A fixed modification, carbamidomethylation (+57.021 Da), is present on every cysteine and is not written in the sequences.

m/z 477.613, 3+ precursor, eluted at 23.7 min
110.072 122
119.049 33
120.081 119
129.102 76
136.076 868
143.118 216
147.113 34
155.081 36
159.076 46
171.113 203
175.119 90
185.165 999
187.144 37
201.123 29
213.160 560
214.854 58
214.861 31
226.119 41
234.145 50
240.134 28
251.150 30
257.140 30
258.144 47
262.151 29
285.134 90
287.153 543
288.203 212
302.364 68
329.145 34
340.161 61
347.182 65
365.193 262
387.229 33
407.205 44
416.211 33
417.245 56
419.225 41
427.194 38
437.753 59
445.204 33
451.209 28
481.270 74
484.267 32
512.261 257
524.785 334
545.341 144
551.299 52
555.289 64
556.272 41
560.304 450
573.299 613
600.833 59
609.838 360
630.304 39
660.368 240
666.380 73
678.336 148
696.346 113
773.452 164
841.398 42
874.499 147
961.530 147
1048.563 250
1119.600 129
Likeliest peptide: VLVASSTIDKELR
Match probability: 0.99
Lower-ranked matches: nothing close
Mods: none | Formula: C62H111N17O21 | Calculated monoisotopic mass: 1429.8140 Da | Intensity explained: 55% | Bonds covered: 12 of 12 | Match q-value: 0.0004 | Protein match: Large ribosomal subunit protein uL18 (rplR, Q5ZYM7) | Species: Legionella pneumophila | Order not shown by the fragments: none
Annotation: 143.118 (int(VA-CO)), 159.076 (int(AS)), 171.113 (int(VA)), 175.119 (y1), 185.165 (a2), 213.160 (b2), 240.134 (int(KE-H2O)), 258.144 (int(KE)), 288.203 (y2), 387.229 (y6^2+), 417.245 (y3), 437.753 (y7^2+), 481.270 (y8^2+), 524.785 (y9^2+), 545.341 (y4), 551.299 (y10-H2O^2+), 560.304 (y10^2+), 600.833 (y11-H2O^2+), 609.838 (y11^2+), 660.368 (y5), 666.380 (y12^2+), 773.452 (y6), 874.499 (y7), 961.530 (y8), 1048.563 (y9), 1119.600 (y10)

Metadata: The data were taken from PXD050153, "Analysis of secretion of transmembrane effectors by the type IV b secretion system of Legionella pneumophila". Organism(s): Legionella pneumophila. The digest was prepared with trypsin. Instrument and fragmentation method: Q Exactive, HCD.